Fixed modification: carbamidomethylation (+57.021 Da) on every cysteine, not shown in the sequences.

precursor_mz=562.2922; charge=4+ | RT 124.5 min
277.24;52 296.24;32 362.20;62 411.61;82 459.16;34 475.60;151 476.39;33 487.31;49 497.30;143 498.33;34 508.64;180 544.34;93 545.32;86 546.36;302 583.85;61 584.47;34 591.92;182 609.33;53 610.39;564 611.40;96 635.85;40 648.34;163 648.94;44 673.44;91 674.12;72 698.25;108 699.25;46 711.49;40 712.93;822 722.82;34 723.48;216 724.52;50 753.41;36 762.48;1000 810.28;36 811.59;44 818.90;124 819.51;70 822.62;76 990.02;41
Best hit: AQHFNSK(+8.01)DDMIEVLINDLK(+8.01)
Conf.: 0.99
Formula: C85[13C]12H156N22[15N]4O32S
Theoretical neutral mass: 2245.1384 Da
Error: +0.6 ppm
Matched intensity: 81%
Protein match: UDP-N-acetylmuramoyl-tripeptide--D-alanyl-D-alanine ligase (murF, A0A0H3KHX6)
Protein positions: 410-428
Species: Staphylococcus aureus
Measured neutral mass: 2245.140 Da
Order not fixed by the main ion series: A1-M10, N16-D17
Identified fragments: 362.20 y6 2+, 411.61 b7 2+ or y7 2+, 475.60 b12 3+, 497.30 y4, 498.33 y4 13C, 508.64 b13 3+, 546.36 b14 3+, 591.92 b10 2+, 610.39 y5, 611.40 y5 13C, 648.34 b11 2+, 698.25 b18 3+, 712.93 b12 2+, 723.48 y6, 724.52 y6 13C, 753.41 b13-H2O 2+, 762.48 b13 2+, 818.90 b14 2+, 822.62 y7, 990.02 b17 2+

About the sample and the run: Species of origin: Staphylococcus aureus subsp. aureus str. Newman. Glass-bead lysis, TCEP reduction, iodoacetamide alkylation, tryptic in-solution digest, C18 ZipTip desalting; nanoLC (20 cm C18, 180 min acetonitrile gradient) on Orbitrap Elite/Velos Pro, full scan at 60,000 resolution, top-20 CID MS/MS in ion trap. The peptides come from proteins digested with trypsin. The spectra were recorded with CID fragmentation. Fragments were measured at unit resolution, so match them within 0.5 m/z.